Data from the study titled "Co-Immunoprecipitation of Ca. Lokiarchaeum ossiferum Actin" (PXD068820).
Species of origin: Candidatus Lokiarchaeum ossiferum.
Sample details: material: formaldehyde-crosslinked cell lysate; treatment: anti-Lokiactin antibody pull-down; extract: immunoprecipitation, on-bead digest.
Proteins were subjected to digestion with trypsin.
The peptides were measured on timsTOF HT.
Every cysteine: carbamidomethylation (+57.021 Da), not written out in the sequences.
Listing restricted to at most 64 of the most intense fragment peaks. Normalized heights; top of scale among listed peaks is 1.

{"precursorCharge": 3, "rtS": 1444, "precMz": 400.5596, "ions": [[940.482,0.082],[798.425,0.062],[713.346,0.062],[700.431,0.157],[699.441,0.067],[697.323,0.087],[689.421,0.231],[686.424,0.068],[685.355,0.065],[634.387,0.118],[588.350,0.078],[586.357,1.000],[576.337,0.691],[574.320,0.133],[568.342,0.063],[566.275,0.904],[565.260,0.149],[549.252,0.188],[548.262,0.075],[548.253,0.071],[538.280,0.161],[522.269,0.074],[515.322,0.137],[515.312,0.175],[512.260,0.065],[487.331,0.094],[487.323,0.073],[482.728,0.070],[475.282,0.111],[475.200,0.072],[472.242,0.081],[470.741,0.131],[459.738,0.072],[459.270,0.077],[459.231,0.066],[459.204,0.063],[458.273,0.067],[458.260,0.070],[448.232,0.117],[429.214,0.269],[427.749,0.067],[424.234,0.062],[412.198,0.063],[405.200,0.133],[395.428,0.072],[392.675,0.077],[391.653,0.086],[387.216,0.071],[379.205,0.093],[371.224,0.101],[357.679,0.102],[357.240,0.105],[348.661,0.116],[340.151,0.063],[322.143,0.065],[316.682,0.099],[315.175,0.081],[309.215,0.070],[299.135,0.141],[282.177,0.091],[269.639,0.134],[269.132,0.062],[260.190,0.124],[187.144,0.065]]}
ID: TRGNHFINIK, 0.98
Modified residues: none
Molecular formula: C53H86N18O14
Precursor error: -0.1 ppm
Matched intensity: 30%
Neutral mass: 1198.657 Da
Order taken from the database: T1-G3, I7-N8, I9-K10
Interpreted peaks:
* 566.28 = b5
* 429.21 = b4
* 549.25 = b5-NH3
* 538.28 = a5
* 405.20 = b7-NH3²⁺
* 470.74 = b8²⁺
* 634.39 = y5
* 348.66 = b6-NH3²⁺
* 940.48 = b8
* 315.18 = b3
* 548.26 = b5-H2O
* 487.32 = y4
* 512.26 = internal NHFI
* 412.20 = b4-NH3
* 713.35 = b6